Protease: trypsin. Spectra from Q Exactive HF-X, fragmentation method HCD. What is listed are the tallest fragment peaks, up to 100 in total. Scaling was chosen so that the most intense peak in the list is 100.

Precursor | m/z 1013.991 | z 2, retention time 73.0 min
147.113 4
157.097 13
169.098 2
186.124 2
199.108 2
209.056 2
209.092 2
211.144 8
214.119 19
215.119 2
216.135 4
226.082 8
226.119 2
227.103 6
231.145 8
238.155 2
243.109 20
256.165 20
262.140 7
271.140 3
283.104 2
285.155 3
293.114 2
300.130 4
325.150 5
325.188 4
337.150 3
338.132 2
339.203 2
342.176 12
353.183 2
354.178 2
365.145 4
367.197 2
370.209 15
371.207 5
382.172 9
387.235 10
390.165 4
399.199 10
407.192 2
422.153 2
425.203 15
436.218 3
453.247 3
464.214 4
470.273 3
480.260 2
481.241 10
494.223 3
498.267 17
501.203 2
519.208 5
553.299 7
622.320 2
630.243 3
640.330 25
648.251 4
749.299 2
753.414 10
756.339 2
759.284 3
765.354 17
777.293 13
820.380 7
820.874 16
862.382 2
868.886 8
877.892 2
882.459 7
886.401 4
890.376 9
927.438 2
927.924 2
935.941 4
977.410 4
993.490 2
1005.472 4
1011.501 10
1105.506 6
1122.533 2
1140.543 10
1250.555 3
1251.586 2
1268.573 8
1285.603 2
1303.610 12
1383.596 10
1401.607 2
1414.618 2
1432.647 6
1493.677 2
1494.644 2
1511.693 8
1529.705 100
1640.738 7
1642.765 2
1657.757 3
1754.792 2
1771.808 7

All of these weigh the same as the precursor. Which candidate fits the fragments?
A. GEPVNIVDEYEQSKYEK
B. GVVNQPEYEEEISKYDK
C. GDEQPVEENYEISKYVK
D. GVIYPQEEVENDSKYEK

GVVNQPEYEEEISKYDK, listed as B. The matched b and y ions number 1 for A, 21 for B, 1 for C and 3 for D.

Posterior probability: 0.90
Peak labels: {"1529.705": "y12", "640.330": "y5", "243.109": "int NQ", "256.165": "b3", "214.119": "int VN", "498.267": "b5", "765.354": "y12 2+", "820.874": "y13-NH3 2+", "370.209": "b4", "425.203": "y3", "777.293": "int PEYEEE", "157.097": "b2", "1303.610": "y10", "342.176": "int VNQ", "1011.501": "y8", "481.241": "b5-NH3", "1140.543": "y9", "753.414": "y6", "1511.693": "y12-H2O", "262.140": "y2", "882.459": "y7", "553.299": "y4", "1640.738": "y13-NH3", "1771.808": "y14", "820.380": "y13-H2O 2+", "1432.647": "y11", "227.103": "int PE", "519.208": "int PEYE", "147.113": "y1", "390.165": "int PEY", "648.251": "int PEYEE", "886.401": "y14 2+", "1005.472": "precursor-NH3 2+", "935.941": "y15 2+", "216.135": "int SK", "1657.757": "y13", "470.273": "a5", "494.223": "int SKYD", "186.124": "int VN-CO", "622.320": "y5-H2O", "480.260": "b5-H2O", "226.119": "int QP", "1122.533": "y9-H2O", "422.153": "int EYE", "199.108": "int PE-CO", "353.183": "b4-NH3", "209.092": "int PE-H2O", "877.892": "y14-NH3 2+", "238.155": "b3-H2O", "407.192": "y3-H2O", "993.490": "y8-H2O", "293.114": "int EY", "1285.603": "y10-H2O"}